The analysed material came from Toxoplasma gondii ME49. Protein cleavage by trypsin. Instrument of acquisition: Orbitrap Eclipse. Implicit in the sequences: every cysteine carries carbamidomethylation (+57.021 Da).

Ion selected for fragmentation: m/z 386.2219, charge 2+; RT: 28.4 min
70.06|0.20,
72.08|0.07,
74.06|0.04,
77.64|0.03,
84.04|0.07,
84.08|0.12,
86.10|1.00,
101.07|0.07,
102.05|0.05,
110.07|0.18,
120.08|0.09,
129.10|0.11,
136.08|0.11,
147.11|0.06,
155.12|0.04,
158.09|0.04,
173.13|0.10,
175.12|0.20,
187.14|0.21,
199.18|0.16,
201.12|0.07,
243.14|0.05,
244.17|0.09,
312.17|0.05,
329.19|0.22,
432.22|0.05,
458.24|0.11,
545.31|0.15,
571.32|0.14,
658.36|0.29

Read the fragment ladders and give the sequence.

The precursor sits at m/z 386.2219 with charge 2+, so the neutral mass is 770.429 Da.

The y-ion series, read from the C-terminus, with a start of 19.018 (water plus a proton):
y1 175.12: +156.10 = R
y3 329.19: +154.07 = a gap that fits G + P (order open)
y4 458.24: +129.05 = E
y5 571.32: +113.08 = L/I
y6 658.36: +87.04 = S
Final y -> MH+: 113.08 = L/I

Result: LSLE[gap 154.07]R, incomplete where a mass is shown. Any L could be I.

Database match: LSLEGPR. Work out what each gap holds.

154.07: GP, 154.074 by calculation
Calculated mass 770.429 Da; observed 770.429 Da.

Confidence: 0.99
Annotated peaks: 70.06 is imm(P), 84.04 is imm(E-H2O), 86.10 is imm(L/I), 102.05 is imm(E), 158.09 is y(1)-NH3, 173.13 is a(2), 175.12 is y(1), 201.12 is b(2), 243.14 is int(LE), 312.17 is y(3)-NH3, 329.19 is y(3), 458.24 is y(4), 571.32 is y(5), 658.36 is y(6)